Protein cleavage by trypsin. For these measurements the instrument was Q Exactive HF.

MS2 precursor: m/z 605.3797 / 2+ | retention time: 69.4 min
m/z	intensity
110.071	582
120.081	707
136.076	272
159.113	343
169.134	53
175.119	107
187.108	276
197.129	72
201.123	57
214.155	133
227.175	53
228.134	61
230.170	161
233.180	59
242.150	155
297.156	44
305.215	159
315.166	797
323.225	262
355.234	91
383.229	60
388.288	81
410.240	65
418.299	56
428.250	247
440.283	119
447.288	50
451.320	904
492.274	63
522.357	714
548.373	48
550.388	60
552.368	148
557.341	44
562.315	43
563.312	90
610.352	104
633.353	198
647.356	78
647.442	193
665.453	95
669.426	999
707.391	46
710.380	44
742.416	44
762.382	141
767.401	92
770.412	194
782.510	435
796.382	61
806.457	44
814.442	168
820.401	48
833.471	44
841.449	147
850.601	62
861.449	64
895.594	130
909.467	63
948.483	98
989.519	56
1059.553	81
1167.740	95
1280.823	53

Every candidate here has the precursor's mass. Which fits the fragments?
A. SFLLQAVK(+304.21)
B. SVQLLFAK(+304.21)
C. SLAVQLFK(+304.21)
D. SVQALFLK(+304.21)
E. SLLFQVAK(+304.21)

The answer is B. Series b and y, matched ions: 2 for A, 8 for B, 2 for C, 4 for D and 3 for E.

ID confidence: confident, 99%
Ions assigned: 120.08 is imm F; 159.11 is a2; 187.11 is b2; 214.16 is internal-QL-CO; 227.18 is internal-LL; 228.13 is internal-VQ; 242.15 is internal-QL; 297.16 is b3-H2O; 305.22 is tag ion; 315.17 is b3; 355.23 is internal-QLL; 410.24 is b4-H2O; 428.25 is b4; 451.32 is y1; 522.36 is y2; 669.43 is y3; 742.42 is b7-NH3; 782.51 is y4; 895.59 is y5